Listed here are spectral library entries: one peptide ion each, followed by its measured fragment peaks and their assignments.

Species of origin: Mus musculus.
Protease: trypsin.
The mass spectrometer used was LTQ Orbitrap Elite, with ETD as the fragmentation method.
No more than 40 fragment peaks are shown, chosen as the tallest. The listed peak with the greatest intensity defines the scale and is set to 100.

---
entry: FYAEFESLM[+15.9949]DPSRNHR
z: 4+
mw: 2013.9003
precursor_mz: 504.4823
productMz: [159.10, 283.65, 296.16, 328.17, 399.20, 410.20, 433.21, 484.23, 506.73, 528.24, 563.27, 606.79, 614.80, 652.63, 675.31, 744.84, 752.85, 756.43, 756.93, 760.34, 803.86, 804.36, 809.36, 844.88, 845.39, 860.88, 866.42, 891.39, 926.92, 929.41, 929.92, 930.90, 978.95, 1126.53, 1151.51, 1450.62, 1489.67, 1490.69, 1607.73, 1618.72]
intensity: [49.71, 32.42, 53.63, 25.34, 57.04, 85.20, 59.25, 20.19, 17.17, 48.51, 26.23, 39.84, 30.33, 29.84, 20.01, 41.58, 25.18, 27.18, 32.95, 16.45, 64.91, 100.00, 52.21, 23.98, 31.22, 46.84, 21.48, 27.09, 12.66, 46.08, 61.36, 13.42, 44.52, 14.91, 39.11, 17.82, 13.47, 13.67, 19.50, 20.34]
ann: ["z1", "z4(2+)", "z2", "c2", "c3", "z3", "z7(2+)", null, "z8(2+)", "c4", "z9(2+)", "z10(2+)", null, null, "c5", "z12(2+)", null, null, null, null, "c13(2+)", "c6", "z13(2+)", "z14(2+)", "z14(2+) M+1", "c14(2+)", "z7+H", "c7", null, "c15(2+)", "c15(2+) M+1", null, null, null, "c9", "c12", "z12+H", null, null, null]
Match probability: 99%